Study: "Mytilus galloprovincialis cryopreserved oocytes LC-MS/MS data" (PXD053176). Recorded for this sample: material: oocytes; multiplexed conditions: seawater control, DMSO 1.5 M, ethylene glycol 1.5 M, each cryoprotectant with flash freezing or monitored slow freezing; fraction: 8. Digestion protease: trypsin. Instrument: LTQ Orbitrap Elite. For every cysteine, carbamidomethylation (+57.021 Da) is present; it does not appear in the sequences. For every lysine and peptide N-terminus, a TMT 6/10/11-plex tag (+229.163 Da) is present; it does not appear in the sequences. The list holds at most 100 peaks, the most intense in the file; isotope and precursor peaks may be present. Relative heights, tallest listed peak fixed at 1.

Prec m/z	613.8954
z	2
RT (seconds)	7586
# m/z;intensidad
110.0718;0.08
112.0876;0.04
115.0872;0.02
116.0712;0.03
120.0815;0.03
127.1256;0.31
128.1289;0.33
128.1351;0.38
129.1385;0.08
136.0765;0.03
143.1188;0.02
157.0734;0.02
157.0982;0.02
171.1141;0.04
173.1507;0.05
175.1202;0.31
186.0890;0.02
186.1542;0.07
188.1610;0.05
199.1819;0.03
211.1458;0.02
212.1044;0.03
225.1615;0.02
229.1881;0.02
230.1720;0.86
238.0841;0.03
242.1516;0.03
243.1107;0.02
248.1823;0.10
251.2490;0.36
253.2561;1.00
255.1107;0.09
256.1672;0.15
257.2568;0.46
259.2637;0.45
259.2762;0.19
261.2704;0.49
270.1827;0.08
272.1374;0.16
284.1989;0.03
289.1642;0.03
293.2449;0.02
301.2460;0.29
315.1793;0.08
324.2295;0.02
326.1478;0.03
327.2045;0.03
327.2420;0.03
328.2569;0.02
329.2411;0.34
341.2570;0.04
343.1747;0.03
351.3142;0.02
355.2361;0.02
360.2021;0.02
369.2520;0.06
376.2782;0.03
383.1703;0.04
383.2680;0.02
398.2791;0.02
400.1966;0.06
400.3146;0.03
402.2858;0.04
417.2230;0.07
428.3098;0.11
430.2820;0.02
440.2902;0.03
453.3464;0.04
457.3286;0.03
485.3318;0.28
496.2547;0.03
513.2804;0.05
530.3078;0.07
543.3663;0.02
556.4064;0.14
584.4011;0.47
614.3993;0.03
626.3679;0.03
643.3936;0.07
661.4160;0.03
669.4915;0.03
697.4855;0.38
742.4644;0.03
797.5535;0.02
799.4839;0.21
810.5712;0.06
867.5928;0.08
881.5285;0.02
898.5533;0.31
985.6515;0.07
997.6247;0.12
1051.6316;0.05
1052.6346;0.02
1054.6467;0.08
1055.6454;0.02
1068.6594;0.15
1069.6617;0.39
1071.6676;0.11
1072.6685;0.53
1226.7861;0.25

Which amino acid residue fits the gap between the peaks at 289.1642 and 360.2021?
Difference 71.0379, in line with alanine (A) (residue mass 71.0371).

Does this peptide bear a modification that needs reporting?
Negative.

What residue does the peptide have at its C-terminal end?
Residue: arginine (R).

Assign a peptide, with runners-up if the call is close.
1) VVGVLLGANR (prob. 99%)

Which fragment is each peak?
175.1202 -> y1, 289.1642 -> y2, 360.2021 -> y3, 417.2230 -> y4, 530.3078 -> y5, 643.3936 -> y6, 742.4644 -> y7, 799.4839 -> y8, 898.5533 -> y9, 329.2411 -> b1, 428.3098 -> b2, 485.3318 -> b3, 584.4011 -> b4, 697.4855 -> b5, 810.5712 -> b6, 867.5928 -> b7, 272.1374 -> y2-NH3, 343.1747 -> y3-NH3, 400.1966 -> y4-NH3, 513.2804 -> y5-NH3, 626.3679 -> y6-NH3, 881.5285 -> y9-NH3, 301.2460 -> a1, 400.3146 -> a2, 556.4064 -> a4, 669.4915 -> a5, 1226.7861 -> parent, 242.1516 -> int. LGA, 243.1107 -> int. GAN, 256.1672 -> int. VGV, 270.1827 -> int. GVL, 284.1989 -> int. LLG, 355.2361 -> int. LLGA, 369.2520 -> int. VGVL, 383.2680 -> int. GVLL, 112.0876 -> imm R-NH3, 230.1720 -> tag ion, 127.1256 -> reporter, 128.1289 -> reporter, 128.1351 -> reporter, 129.1385 -> reporter

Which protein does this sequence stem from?
26S proteasome regulatory subunit N8 (MGAL_10B087732, A0A8B6G4N0), residues 38 to 47.

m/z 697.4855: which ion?
m/z 697.4855 corresponds to b5, i.e. the first 5 residues (VVGVL), charge 1+.

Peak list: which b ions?
b1, b2, b3, b4, b5, b6 and b7.

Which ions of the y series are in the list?
y1, y2, y3, y4, y5, y6, y7, y8 and y9.